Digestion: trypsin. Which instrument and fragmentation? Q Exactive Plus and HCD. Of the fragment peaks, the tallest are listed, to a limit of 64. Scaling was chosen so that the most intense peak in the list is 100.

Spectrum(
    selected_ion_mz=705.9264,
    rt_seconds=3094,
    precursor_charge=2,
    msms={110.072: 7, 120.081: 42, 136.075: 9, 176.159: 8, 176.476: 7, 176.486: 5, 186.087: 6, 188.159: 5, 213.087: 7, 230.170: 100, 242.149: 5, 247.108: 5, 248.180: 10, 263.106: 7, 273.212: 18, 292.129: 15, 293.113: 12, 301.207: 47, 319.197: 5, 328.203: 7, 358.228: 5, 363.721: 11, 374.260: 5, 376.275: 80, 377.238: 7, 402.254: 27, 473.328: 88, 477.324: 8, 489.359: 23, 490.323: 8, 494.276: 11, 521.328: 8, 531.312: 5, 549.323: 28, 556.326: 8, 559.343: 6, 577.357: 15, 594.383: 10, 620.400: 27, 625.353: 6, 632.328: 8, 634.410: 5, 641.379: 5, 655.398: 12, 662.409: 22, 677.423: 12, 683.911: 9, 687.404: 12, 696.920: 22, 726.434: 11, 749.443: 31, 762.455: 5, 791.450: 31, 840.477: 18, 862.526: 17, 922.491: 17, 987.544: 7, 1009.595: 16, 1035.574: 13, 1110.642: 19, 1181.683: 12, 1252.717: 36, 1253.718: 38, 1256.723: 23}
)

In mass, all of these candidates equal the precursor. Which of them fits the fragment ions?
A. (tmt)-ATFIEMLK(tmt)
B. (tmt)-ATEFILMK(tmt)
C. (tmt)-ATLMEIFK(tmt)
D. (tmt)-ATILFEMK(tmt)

Best fit: A
Matched b and y ions by option: 14 for A, 8 for B, 6 for C and 6 for D.

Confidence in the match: 99%
Peak identities: 120.08 is imm(F), 230.17 is intact tag, 273.21 is a1, 301.21 is b1, 374.26 is a2, 376.28 is y1, 402.25 is b2, 489.36 is y2, 521.33 is a3, 531.31 is b3-H2O, 549.32 is b3, 620.40 is y3, 634.41 is a4, 662.41 is b4, 696.92 is precursor-H2O 2+, 749.44 is y4, 791.45 is b5, 862.53 is y5, 922.49 is b6, 1009.60 is y6, 1035.57 is b7, 1110.64 is y7